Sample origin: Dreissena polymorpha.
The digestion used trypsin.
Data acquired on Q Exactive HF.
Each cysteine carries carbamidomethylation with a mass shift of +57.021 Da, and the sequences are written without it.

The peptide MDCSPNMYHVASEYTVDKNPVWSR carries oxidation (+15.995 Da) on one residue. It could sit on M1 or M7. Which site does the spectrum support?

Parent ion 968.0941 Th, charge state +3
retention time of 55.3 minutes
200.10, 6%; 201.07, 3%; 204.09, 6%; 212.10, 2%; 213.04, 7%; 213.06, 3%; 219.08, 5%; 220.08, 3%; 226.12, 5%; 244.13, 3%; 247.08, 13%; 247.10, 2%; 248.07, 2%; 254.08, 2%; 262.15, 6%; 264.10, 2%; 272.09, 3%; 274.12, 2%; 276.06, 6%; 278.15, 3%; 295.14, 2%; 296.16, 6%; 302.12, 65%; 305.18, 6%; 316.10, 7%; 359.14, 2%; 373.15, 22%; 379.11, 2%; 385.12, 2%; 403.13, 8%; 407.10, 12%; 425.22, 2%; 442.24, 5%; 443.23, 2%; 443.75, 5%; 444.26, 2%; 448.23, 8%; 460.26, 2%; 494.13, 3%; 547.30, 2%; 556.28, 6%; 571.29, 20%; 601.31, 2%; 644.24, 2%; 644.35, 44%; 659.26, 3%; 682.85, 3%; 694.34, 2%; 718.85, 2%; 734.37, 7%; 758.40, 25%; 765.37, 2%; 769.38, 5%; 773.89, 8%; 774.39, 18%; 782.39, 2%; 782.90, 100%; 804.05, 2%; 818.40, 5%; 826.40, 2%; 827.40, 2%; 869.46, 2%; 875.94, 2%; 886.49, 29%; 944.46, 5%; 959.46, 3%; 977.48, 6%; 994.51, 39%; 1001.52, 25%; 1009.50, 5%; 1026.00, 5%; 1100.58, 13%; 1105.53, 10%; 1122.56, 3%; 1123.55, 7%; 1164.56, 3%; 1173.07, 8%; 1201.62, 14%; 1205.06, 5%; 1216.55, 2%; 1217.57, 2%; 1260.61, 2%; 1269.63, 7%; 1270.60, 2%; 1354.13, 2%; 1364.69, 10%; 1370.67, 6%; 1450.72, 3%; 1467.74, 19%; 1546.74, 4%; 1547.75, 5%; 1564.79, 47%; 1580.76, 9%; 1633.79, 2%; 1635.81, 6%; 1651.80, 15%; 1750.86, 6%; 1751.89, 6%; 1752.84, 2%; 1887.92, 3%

The site of modification is M7; the peptide is MDCSPNM[+15.9949]YHVASEYTVDKNPVWSR. Checked against b2+ at 247.08, b3+ at 407.10 and y20++ at 1205.06: M7 fits, no fit for M1.

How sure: 99%
Peak assignments:
- 219.08: a2+
- 247.08: b2+
- 262.15: y2+
- 359.14: int. PNM[+15.9949]
- 379.11: a3+
- 407.10: b3+
- 443.75: y7++
- 448.23: y3+
- 494.13: b4+
- 547.30: y4+
- 601.31: y10++
- 644.35: y5+
- 659.26: int. PNM[+15.9949]YH
- 682.85: y11++
- 758.40: y6+
- 782.39: y13-NH3++
- 826.40: y14++
- 869.46: y7-NH3+
- 875.94: y15++
- 886.49: y7+
- 944.46: y16++
- 1001.52: y8+
- 1026.00: y17++
- 1100.58: y9+
- 1173.07: y20-CH4SO++
- 1201.62: y10+
- 1205.06: y20++
- 1364.69: y11+
- 1580.76: y13+
- 1633.79: y14-H2O+
- 1651.80: y14+
- 1750.86: y15+
- 1887.92: y16+